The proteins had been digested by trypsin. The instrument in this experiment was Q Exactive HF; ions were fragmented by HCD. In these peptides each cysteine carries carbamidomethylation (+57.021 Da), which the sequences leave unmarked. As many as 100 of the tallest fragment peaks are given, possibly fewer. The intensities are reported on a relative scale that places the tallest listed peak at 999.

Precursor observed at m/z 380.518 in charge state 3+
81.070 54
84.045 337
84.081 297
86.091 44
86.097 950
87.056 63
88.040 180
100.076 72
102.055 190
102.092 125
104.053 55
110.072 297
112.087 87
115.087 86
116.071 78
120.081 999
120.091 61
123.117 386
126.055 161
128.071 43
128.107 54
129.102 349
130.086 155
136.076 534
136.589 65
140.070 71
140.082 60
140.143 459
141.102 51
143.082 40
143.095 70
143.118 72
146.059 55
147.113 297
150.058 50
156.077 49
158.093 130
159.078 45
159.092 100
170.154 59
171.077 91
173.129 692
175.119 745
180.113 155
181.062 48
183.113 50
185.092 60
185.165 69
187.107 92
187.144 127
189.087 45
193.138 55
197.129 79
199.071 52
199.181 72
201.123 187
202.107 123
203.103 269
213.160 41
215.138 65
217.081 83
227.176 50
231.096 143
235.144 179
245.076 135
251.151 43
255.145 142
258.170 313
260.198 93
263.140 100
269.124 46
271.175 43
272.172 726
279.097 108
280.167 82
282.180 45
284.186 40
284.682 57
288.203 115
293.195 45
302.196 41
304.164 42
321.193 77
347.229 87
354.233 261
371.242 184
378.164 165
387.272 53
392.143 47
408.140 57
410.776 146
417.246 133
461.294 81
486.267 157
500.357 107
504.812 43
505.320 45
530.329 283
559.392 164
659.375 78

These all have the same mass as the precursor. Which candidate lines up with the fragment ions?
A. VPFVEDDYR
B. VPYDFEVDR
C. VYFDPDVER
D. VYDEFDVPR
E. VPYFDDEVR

D, which is VYDEFDVPR.

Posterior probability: 0.98
Peaks accounted for: F immonium = 120.081 | y1 = 175.119 | y2 = 272.172 | Y immonium = 136.076 | E-H2O immonium = 84.045 | E immonium = 102.055 | y3 = 371.242 | D immonium = 88.040 | a2 = 235.144 | b3 = 378.164 | y4 = 486.267 | y2-NH3 = 255.145 | y1-NH3 = 158.093 | b2 = 263.140 | R-NH3 immonium = 112.087 | y2++ = 136.589 | int. YDE = 408.140 | int. DEF = 392.143